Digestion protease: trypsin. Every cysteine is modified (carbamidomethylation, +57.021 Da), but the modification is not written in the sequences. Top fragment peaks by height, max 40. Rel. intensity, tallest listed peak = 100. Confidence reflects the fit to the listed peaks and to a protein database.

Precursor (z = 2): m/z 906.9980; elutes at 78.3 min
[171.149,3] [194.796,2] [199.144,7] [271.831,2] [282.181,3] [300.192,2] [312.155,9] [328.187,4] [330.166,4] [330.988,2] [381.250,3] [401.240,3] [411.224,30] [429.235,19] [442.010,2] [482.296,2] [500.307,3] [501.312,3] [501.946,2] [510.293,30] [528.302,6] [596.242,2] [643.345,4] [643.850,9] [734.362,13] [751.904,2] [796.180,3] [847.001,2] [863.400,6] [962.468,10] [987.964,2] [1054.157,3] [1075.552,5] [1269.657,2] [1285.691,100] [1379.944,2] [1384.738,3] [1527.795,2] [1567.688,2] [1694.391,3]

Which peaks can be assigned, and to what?
734.362 (y6) | 863.400 (y7 +E) | 962.468 (y8 +V) | 1075.552 (y9 +I) | 1285.691 (y11 +PI) | 643.345 (y11(2+)) | 199.144 (b2 +VV) | 328.187 (b3 +E) | 429.235 (b4 +T) | 528.302 (b5 +V) | 411.224 (b4-H2O) | 510.293 (b5-H2O) | 171.149 (a2) | 300.192 (a3) | 401.240 (a4) | 500.307 (a5) | 312.155 (int(VET-H2O)) | 330.166 (int(VET))

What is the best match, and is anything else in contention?
VVETVPIIVEPNSFNR
Conf.: 99%

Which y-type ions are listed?
y6, y7, y8, y9 and y11.

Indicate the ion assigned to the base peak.
The annotation at m/z 1285.691 is y11, which stands for the last 11 residues (PIIVEPNSFNR), charge 1+.